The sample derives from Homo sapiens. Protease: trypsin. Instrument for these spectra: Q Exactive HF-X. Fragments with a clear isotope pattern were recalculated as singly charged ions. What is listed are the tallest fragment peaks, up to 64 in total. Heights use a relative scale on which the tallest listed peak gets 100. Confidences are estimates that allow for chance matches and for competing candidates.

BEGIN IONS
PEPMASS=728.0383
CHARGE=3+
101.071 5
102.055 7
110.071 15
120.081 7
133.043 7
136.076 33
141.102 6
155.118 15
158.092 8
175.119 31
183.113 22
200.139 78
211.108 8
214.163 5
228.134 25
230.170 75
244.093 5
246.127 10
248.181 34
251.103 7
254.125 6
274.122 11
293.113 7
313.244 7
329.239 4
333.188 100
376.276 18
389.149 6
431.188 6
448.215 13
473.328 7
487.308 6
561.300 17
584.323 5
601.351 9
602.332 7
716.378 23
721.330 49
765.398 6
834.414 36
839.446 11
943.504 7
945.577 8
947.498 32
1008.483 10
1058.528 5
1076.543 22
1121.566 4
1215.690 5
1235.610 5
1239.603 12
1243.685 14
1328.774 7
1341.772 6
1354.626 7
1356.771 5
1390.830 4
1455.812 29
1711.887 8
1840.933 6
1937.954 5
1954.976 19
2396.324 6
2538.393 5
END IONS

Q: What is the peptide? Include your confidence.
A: NLNEK(tmt)DYELLC(cam)LDGTR
P(correct): 0.99

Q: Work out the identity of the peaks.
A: 333.188 = y3, 200.139 = a2, 230.170 = intact tag, 721.330 = y6, 834.414 = y7, 136.076 = imm(Y), 947.498 = y8, 175.119 = y1, 228.134 = b2, 716.378 = internal NEK(tmt)D, 1076.543 = y9, 1954.976 = y14, 561.300 = y5, 448.215 = y4, 1239.603 = y10, 274.122 = internal LC(cam), 246.127 = internal LC(cam)-CO, 601.351 = internal NEK(tmt), 158.092 = y1-NH3, 211.108 = b2-NH3, 1711.887 = y12, 943.504 = b6, 133.043 = imm(C(cam)), 1354.626 = y11, 102.055 = imm(E), 602.332 = internal EK(tmt)D, 293.113 = internal YE, 487.308 = internal EK(tmt), 431.188 = y4-NH3, 1840.933 = y13, 389.149 = internal C(cam)LD, 765.398 = internal EK(tmt)DY, 244.093 = internal NE, 1058.528 = y9-H2O, 584.323 = internal EK(tmt)D-H2O, 1235.610 = b8, 1937.954 = y14-NH3

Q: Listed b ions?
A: b2, b6 and b8.

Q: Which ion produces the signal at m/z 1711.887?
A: The peak at m/z 1711.887 is y12: the last 12 residues (KDYELLCLDGTR), charge 1+.

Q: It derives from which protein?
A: Serotransferrin (TF, P02787), residues 572 to 587.

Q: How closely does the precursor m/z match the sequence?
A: The error is -0.4 ppm, given a calculated m/z of 728.0386.